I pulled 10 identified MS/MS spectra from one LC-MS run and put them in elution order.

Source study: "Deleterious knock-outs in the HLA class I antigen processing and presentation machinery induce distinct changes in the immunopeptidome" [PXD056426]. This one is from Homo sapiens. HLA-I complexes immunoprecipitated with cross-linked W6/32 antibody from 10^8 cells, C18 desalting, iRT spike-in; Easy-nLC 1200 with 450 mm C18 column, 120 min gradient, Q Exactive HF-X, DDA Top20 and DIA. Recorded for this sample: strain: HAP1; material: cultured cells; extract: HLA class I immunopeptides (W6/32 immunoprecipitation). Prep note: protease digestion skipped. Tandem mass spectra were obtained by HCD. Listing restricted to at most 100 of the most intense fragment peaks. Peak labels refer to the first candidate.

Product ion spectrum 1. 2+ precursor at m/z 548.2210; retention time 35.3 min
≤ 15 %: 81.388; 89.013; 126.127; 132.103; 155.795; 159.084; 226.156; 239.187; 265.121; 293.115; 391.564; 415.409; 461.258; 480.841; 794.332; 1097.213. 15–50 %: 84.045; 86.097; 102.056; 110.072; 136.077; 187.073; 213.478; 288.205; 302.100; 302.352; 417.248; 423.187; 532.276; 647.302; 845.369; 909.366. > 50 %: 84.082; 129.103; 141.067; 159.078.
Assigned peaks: 84.045 -> immonium E-H2O, 86.097 -> immonium L/I, 102.056 -> immonium E, 132.103 -> y1, 159.078 -> a2, 187.073 -> b2, 288.205 -> y2, 302.100 -> b3, 417.248 -> y3, 532.276 -> y4, 647.302 -> y5, 794.332 -> y6, 845.369 -> y7-CH4SO, 909.366 -> y7
Proposed sequence: GEDM[Oxidation]DDERL
Certainty: 99%
Formula: C41H66N12O21S
Share of listed intensity explained: 44%
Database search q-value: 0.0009

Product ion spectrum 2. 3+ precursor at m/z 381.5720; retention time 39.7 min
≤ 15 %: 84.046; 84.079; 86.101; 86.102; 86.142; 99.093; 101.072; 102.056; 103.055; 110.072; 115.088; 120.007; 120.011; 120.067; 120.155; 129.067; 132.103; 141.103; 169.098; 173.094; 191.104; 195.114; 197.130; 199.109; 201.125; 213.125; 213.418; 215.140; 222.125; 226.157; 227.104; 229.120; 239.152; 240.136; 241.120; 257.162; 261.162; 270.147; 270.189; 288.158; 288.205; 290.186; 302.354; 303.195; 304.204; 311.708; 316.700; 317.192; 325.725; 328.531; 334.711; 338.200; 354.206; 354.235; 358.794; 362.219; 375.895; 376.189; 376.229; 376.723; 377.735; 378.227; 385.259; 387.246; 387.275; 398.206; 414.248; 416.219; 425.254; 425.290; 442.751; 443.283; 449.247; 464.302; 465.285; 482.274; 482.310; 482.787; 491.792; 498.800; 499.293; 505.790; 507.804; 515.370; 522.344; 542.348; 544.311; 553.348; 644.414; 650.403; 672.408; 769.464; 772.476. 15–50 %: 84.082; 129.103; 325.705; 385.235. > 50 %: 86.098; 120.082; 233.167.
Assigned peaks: 84.046 -> immonium E-H2O, 84.082 -> immonium K-NH3, 86.098 -> immonium L/I, 101.072 -> immonium Q, 102.056 -> immonium E, 132.103 -> y1, 240.136 -> b2-H2O, 241.120 -> b2-NH3, 288.205 -> y2, 354.206 -> b3-NH3, 375.895 -> prec-NH3^3+, 376.229 -> prec-NH3^3+ isotope, 377.735 -> y6-H2O^2+, 378.227 -> y6-NH3^2+, 387.275 -> y3, 443.283 -> y7^2+, 498.800 -> y8-H2O^2+, 499.293 -> b4, 507.804 -> y8^2+, 515.370 -> y4, 644.414 -> y5, 772.476 -> y6
Proposed sequence: KELQEKVRL
Certainty: 99%
Formula: C50H91N15O15
Share of listed intensity explained: 28%
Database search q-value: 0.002
From protein: U4/U6 small nuclear ribonucleoprotein Prp3 (PRPF3, O43395)

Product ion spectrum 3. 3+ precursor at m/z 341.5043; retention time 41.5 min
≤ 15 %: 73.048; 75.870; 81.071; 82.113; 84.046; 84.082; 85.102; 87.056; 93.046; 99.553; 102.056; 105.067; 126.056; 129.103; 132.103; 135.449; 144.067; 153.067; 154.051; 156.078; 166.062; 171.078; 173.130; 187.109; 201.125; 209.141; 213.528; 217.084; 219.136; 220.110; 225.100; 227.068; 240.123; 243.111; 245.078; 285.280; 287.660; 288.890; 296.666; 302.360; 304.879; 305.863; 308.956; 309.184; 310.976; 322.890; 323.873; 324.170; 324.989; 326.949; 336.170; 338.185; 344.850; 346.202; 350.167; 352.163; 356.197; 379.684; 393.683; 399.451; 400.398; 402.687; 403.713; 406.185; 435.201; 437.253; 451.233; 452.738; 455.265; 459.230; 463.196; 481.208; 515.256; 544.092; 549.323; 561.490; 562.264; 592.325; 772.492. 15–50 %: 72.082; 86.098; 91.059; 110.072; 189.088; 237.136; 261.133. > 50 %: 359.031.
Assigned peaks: 72.082 -> immonium V, 84.046 -> immonium E-H2O, 86.098 -> immonium L/I, 102.056 -> immonium E, 110.072 -> immonium H, 132.103 -> y1, 189.088 -> a2, 201.125 -> y2-H2O, 217.084 -> b2, 219.136 -> y2, 287.660 -> y5-H2O^2+, 296.666 -> y5^2+, 324.170 -> int(VHS), 338.185 -> y3-H2O, 346.202 -> y6^2+, 352.163 -> int(DVH), 356.197 -> y3, 393.683 -> b7-H2O^2+, 402.687 -> b7^2+, 403.713 -> y7^2+, 437.253 -> y4-H2O, 451.233 -> int(DVHV), 455.265 -> y4, 459.230 -> y8-H2O^2+, 481.208 -> int(EDVH), 592.325 -> y5
Proposed sequence: SEDVHVHSL
Certainty: 99%
Formula: C43H67N13O16
Share of listed intensity explained: 40%
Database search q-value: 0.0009
From protein: Acyl-coenzyme A thioesterase 8 (ACOT8, O14734)

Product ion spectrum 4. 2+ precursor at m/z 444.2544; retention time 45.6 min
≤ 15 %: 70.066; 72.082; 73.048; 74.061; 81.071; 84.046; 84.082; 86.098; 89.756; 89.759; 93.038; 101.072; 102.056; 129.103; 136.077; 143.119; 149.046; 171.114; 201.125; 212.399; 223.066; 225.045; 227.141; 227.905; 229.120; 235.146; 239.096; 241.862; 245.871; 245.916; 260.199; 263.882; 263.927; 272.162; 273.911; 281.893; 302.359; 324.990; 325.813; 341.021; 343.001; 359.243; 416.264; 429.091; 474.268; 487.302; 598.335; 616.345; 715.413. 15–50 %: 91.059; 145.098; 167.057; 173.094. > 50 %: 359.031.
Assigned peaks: 72.082 -> immonium V, 74.061 -> a1, 84.046 -> immonium E-H2O, 86.098 -> immonium L/I, 102.056 -> immonium E, 145.098 -> a2, 173.094 -> b2, 272.162 -> b3, 359.243 -> y3, 416.264 -> y4, 487.302 -> y5, 598.335 -> y6-H2O, 616.345 -> y6, 715.413 -> y7
Proposed sequence: TAVEAGRAL
Certainty: 99%
Formula: C37H66N12O13
Share of listed intensity explained: 24%
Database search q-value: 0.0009
From protein: Patatin-like phospholipase domain-containing protein 6 (PNPLA6, Q8IY17)

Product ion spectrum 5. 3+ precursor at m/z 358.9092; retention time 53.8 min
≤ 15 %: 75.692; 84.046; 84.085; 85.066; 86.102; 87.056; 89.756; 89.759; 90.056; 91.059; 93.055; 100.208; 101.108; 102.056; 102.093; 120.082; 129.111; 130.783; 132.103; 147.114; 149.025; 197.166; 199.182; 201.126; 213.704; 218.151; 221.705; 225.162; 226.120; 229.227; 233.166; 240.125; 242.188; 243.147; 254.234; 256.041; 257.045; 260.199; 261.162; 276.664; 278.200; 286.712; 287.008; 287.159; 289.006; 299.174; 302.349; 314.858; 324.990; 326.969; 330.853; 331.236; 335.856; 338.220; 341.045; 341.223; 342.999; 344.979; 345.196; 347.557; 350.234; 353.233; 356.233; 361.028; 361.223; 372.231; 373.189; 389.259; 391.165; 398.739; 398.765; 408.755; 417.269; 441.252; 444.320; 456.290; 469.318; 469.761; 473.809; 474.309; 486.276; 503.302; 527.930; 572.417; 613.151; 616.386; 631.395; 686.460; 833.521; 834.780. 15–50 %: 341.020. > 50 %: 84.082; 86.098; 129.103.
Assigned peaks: 84.082 -> immonium K-NH3, 86.098 -> immonium L/I, 87.056 -> immonium N, 90.056 -> y1, 101.108 -> a1, 120.082 -> immonium F, 201.126 -> y2-NH3, 218.151 -> y2, 225.162 -> b2-NH3, 242.188 -> b2, 243.147 -> b4-H2O^2+, 278.200 -> y5-NH3^2+, 286.712 -> y5^2+, 331.236 -> y3, 353.233 -> prec-NH3^3+, 356.233 -> int(NKI), 372.231 -> b3-NH3, 389.259 -> b3, 408.755 -> y7-NH3^2+, 417.269 -> y7^2+, 444.320 -> y4, 469.318 -> int(NKIL), 473.809 -> y8^2+, 486.276 -> b4-NH3, 503.302 -> b4, 572.417 -> y5, 631.395 -> b5, 686.460 -> y6
Proposed sequence: KLFNKILKA
Certainty: 99%
Formula: C52H91N13O11
Share of listed intensity explained: 46%
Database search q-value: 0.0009
From protein: KAT8 regulatory NSL complex subunit 3 (KANSL3, Q9P2N6)

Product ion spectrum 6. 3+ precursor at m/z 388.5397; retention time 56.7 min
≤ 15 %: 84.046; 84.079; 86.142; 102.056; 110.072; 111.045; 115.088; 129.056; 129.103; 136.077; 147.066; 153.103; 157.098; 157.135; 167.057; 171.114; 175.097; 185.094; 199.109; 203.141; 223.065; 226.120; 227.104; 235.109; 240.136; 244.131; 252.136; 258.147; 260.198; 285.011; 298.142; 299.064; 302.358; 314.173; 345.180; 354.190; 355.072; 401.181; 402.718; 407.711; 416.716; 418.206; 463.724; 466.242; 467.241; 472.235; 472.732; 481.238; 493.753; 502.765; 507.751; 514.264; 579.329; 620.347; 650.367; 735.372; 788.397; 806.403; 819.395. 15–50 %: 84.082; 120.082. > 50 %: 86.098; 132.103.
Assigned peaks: 84.046 -> immonium E-H2O, 84.082 -> immonium K-NH3, 86.098 -> immonium L/I, 102.056 -> immonium E, 120.082 -> immonium F, 132.103 -> y1, 157.098 -> int(SP-CO), 185.094 -> int(SP), 199.109 -> int(PE-CO), 203.141 -> y2, 227.104 -> int(PE), 235.109 -> int(FS), 240.136 -> b2-H2O, 244.131 -> int(KD), 258.147 -> b2, 298.142 -> int(PEA), 314.173 -> y3-H2O, 407.711 -> b7-H2O^2+, 416.716 -> b7^2+, 472.235 -> b8-H2O^2+, 481.238 -> b8^2+, 507.751 -> b9-H2O^2+, 735.372 -> b6
Proposed sequence: KEKDFSPEAL
Certainty: 99%
Formula: C52H82N12O18
Share of listed intensity explained: 72%
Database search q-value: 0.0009
From protein: Eukaryotic translation initiation factor 3 subunit H (EIF3H, O15372)

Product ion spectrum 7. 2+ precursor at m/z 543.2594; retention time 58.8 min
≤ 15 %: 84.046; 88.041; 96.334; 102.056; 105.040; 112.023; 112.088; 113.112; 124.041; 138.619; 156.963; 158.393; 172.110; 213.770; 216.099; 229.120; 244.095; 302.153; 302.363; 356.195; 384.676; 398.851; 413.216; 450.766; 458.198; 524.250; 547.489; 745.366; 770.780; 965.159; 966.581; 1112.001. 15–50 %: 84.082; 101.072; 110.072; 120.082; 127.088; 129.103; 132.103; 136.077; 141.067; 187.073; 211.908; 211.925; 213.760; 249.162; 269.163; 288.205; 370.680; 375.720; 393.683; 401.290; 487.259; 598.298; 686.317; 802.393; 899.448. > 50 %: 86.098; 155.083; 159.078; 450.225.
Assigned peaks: 84.046 -> immonium E-H2O, 86.098 -> immonium L/I, 101.072 -> immonium Q, 102.056 -> immonium E, 110.072 -> immonium H, 120.082 -> immonium F, 127.088 -> int(PG-CO), 132.103 -> y1, 155.083 -> int(PG), 159.078 -> a2, 187.073 -> b2, 269.163 -> y2, 302.153 -> int(PGF), 356.195 -> y3, 413.216 -> y4, 450.225 -> y9^2+, 524.250 -> y5-NH3, 598.298 -> y6, 745.366 -> y7, 802.393 -> y8, 899.448 -> y9
Proposed sequence: GEPGFGQGSHL
Certainty: 99%
Formula: C47H68N14O16
Share of listed intensity explained: 54%
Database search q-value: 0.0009
From protein: ATPase family AAA domain-containing protein 2 (ATAD2, Q6PL18)

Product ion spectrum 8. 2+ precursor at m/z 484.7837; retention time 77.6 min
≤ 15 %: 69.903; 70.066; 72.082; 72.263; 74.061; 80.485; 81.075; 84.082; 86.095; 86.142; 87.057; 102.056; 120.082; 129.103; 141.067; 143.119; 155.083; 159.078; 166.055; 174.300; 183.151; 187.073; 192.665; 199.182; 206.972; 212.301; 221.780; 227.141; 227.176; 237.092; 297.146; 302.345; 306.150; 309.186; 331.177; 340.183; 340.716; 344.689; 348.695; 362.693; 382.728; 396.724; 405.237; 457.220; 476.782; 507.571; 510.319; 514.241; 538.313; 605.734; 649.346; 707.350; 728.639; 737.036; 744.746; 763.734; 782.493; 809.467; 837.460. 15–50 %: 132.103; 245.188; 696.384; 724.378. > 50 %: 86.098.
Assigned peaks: 70.066 -> immonium P, 86.098 -> immonium L/I, 87.057 -> immonium N, 102.056 -> immonium E, 132.103 -> y1, 155.083 -> int(GP), 159.078 -> a2, 187.073 -> b2, 227.176 -> y2-H2O, 245.188 -> y2, 297.146 -> b6-H2O^2+, 306.150 -> b6^2+, 362.693 -> b7^2+, 457.220 -> b4, 514.241 -> b5, 696.384 -> a7, 707.350 -> b7-NH3, 724.378 -> b7, 782.493 -> y7, 809.467 -> a8, 837.460 -> b8
Proposed sequence: GENRGPILL
Certainty: 99%
Formula: C42H73N13O13
Share of listed intensity explained: 73%
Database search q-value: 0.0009
From protein: Probable ATP-dependent RNA helicase DDX56 (DDX56, Q9NY93)

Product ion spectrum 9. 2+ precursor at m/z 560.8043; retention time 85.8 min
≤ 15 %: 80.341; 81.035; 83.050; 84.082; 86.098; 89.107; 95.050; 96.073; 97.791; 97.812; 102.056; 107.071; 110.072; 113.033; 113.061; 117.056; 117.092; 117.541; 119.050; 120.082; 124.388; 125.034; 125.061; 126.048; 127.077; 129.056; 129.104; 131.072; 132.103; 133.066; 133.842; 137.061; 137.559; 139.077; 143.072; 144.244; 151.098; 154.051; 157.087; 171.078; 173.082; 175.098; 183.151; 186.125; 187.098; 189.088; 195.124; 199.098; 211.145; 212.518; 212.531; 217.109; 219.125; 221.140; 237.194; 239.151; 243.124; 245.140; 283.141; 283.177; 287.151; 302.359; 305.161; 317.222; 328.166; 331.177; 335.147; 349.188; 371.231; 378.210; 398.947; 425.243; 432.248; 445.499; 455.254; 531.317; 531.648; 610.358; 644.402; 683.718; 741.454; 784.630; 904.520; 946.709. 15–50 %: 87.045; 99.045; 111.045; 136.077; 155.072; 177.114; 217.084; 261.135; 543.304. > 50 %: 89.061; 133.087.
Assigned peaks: 84.082 -> immonium K-NH3, 86.098 -> immonium L/I, 102.056 -> immonium E, 132.103 -> y1, 136.077 -> immonium Y, 189.088 -> a2, 217.084 -> b2, 317.222 -> y3, 371.231 -> y7^2+, 432.248 -> y4, 531.317 -> y5, 644.402 -> y6, 741.454 -> y7, 904.520 -> y8
Proposed sequence: SEYPIVDGKL
Certainty: 90%
Formula: C51H81N11O17
Share of listed intensity explained: 16%
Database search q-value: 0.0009

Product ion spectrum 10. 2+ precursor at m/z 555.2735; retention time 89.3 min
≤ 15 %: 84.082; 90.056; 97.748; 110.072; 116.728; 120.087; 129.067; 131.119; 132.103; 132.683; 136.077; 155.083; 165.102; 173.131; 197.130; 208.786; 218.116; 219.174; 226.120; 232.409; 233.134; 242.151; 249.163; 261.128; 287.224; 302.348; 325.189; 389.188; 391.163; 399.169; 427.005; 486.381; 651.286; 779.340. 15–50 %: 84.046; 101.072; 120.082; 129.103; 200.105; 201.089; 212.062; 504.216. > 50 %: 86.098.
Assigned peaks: 84.046 -> immonium Q-NH3, 86.098 -> immonium L/I, 90.056 -> y1, 101.072 -> immonium Q, 120.082 -> immonium F, 197.130 -> b2-CH4SO, 200.105 -> y2-H2O, 201.089 -> y2-NH3, 218.116 -> y2, 233.134 -> a2, 242.151 -> int(LQ), 261.128 -> b2, 325.189 -> b3-CH4SO, 389.188 -> b3, 391.163 -> int(QDF), 504.216 -> b4, 651.286 -> b5, 779.340 -> b6
Proposed sequence: M[Oxidation]LQDFQIQA
Certainty: 99%
Formula: C48H76N12O16S
Share of listed intensity explained: 70%
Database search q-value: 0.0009
From protein: V-type proton ATPase subunit S1 (ATP6AP1, Q15904)